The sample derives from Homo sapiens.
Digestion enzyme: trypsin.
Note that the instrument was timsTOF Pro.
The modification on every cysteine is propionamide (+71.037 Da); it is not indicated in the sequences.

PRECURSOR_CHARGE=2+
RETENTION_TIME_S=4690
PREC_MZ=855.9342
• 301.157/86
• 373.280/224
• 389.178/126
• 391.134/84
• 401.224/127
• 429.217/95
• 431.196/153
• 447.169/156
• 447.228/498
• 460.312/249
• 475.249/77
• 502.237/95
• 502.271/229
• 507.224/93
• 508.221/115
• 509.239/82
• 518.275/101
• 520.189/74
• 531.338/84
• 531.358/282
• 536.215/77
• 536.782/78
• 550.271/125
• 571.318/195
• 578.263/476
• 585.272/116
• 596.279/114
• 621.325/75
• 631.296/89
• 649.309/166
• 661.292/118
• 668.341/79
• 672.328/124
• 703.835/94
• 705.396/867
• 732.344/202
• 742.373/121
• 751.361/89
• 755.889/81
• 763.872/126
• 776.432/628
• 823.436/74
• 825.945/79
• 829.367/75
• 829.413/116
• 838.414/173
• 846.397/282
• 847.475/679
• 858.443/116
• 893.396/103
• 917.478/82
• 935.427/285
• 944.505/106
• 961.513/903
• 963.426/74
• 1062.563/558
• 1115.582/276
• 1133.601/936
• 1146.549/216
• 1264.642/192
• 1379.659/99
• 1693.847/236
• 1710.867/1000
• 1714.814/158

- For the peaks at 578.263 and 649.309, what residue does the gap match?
  The gap is 71.046, which matches alanine (A), residue mass 71.037.

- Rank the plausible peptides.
  LAFDMATNAACASLLK, 99%

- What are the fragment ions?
  1710.867: precursor+; 1133.601: y11+; 961.513: y9+; 705.396: y6+; 847.475: y8+; 776.432: y7+; 1062.563: y10+; 447.228: b4+; 578.263: b5+; 935.427: b9+; 531.358: y5+; 846.397: b8-H2O+; 1115.582: y11-H2O+; 460.312: y4+; 373.280: y3+; 732.344: b7-H2O+; 1264.642: y12+; 649.309: b6+; 763.872: y14++; 550.271: a5+; 1379.659: y13+; 429.217: b4-H2O+; 631.296: b6-H2O+

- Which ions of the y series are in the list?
  y3, y4, y5, y6, y7, y8, y9, y10, y11, y12, y13 and y14.

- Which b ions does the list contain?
  b4, b5, b6 and b9.